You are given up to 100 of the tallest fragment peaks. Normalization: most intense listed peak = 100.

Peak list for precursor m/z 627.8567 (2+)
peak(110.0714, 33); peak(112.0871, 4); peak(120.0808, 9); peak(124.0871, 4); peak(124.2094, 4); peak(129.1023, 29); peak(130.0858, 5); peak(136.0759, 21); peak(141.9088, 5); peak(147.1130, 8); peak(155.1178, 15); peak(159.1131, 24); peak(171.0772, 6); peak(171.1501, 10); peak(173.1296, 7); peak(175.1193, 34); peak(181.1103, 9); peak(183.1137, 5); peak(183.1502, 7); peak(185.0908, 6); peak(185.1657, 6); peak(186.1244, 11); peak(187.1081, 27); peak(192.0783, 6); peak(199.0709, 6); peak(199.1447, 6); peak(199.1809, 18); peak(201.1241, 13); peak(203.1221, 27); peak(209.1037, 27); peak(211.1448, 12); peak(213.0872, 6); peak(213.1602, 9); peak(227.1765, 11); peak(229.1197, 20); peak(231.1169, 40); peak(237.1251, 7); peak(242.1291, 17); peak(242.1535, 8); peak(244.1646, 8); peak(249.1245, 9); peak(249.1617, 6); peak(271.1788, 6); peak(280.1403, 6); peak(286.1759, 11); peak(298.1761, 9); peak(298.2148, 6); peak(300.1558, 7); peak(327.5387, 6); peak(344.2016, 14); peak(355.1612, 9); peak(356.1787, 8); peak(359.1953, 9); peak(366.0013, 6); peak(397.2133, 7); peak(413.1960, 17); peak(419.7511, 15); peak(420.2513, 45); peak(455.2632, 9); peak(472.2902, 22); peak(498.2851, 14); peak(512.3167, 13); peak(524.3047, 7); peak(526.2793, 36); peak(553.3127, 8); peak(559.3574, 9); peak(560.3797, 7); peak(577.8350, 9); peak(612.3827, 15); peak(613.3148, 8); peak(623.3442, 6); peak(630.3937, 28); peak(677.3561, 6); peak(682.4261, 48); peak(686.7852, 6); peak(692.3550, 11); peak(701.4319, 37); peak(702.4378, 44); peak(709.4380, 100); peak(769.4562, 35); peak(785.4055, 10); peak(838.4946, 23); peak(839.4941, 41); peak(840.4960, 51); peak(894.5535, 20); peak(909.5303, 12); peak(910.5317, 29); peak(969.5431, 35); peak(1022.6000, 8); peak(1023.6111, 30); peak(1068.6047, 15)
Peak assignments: 112.0871 [imm(R-NH3)], 159.1131 [a2], 175.1193 [y1], 187.1081 [b2], 286.1759 [b3], 298.1761 [int SPI], 300.1558 [int VEA], 397.2133 [b4-H2O], 455.2632 [y4-NH3], 472.2902 [y4], 682.4261 [y6], 769.4562 [y7], 840.4960 [y8], 969.5431 [y9], 1068.6047 [y10]
Best hit: SVVEASPIPLSR [0.99]
PTMs: none
Molecular formula: C55H95N15O18
Theoretical neutral mass: 1253.6980 Da
Precursor mass error: +0.7 ppm
Explained intensity: 23%
Cleavages seen: 7 of 11
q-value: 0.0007
Measured neutral mass: 1253.699 Da

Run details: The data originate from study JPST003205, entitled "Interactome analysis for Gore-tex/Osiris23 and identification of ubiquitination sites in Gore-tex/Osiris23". Source organism: Drosophila melanogaster. Sample conditions: strain: Schneider 2 (S2) cells; material: cultured cells; medium: Sf-900II serum-free medium. The peptides come from proteins digested with trypsin.